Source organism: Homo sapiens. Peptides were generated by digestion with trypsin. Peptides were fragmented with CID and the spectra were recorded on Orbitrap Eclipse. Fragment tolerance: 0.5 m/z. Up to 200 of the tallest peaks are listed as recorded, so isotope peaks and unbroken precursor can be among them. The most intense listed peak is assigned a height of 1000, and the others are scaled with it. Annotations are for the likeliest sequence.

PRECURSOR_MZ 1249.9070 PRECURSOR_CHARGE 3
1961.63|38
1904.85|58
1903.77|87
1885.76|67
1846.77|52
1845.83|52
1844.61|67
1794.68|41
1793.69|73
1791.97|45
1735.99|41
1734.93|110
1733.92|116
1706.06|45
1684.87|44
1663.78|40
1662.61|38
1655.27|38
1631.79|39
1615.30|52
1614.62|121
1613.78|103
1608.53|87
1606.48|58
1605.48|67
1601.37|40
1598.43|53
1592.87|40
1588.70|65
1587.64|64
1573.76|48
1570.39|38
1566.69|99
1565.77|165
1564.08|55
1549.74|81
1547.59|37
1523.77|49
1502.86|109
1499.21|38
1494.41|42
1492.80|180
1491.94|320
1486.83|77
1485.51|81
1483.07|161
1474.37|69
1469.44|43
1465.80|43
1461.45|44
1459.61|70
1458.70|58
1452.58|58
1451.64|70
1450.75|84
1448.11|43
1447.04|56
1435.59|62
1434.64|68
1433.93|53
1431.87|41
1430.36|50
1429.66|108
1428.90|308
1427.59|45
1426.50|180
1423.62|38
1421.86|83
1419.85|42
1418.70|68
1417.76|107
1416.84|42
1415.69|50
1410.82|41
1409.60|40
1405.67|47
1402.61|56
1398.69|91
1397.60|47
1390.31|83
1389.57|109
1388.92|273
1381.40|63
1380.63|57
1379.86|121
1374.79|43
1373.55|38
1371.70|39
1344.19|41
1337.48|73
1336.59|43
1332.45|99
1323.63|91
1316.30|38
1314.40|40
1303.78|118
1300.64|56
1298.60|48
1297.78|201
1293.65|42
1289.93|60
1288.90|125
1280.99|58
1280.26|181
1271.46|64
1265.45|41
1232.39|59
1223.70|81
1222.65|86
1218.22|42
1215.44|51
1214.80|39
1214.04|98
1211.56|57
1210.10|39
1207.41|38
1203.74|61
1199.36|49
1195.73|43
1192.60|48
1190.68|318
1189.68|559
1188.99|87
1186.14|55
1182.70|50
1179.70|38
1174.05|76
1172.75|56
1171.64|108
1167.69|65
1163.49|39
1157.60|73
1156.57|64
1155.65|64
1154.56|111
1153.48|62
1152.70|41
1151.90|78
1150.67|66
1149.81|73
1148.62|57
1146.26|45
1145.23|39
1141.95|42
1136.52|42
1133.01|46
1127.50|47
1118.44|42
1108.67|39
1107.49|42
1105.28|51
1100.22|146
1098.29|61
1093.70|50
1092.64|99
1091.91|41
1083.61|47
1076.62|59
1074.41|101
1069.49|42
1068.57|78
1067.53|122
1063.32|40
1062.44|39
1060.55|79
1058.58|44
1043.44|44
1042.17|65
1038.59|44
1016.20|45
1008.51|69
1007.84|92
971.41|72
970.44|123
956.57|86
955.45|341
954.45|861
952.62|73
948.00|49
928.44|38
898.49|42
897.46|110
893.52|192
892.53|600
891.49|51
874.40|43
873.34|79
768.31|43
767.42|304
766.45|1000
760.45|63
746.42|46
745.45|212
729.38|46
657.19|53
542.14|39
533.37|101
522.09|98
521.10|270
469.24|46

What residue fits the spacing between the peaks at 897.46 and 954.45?
gap=56.99; residue=glycine (G); residue mass=57.02

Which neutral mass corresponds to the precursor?
3746.699 Da, obtained as 3 × (m/z − 1.00728).

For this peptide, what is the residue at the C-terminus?
Arginine (R).

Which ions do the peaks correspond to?
y3 = 469.24, b2 = 533.37, b4 = 745.45, b4 iso1 = 746.42, y6 = 766.45, y6 iso1 = 767.42, b5 = 892.53, b5 iso1 = 893.52, y7 = 897.46, y7 iso1 = 898.49, y8 = 954.45, y8 iso1 = 955.45, y17-H2O++ = 970.44, y18++ = 1007.84, y9 = 1067.53, y9 iso1 = 1068.57, b7 = 1076.62, y10 = 1154.56, y10 iso1 = 1155.65, b8-H2O = 1171.64, b8-H2O iso1 = 1172.75, b8 or b19++ = 1189.68, y22-H2O++ = 1214.04, y23++ = 1280.26, b21++ = 1297.78, b9 = 1303.78, b23-H2O++ = 1388.92, b24++ = 1426.50, y26++ = 1428.90, b10 = 1450.75, b10 iso1 = 1451.64, b25++ = 1491.94, b11 = 1565.77, b11 iso1 = 1566.69, y29++ = 1608.53, y14 = 1614.62, b13 = 1733.92, b13 iso1 = 1734.93

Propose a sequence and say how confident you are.
[TMTpro]-DLPDFPSINM[Oxidation]DPAGLDDEDDTSIGMPSLMYR, secure

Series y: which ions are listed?
y3, y6, y7, y8, y9, y10, y14, y18, y23, y26 and y29.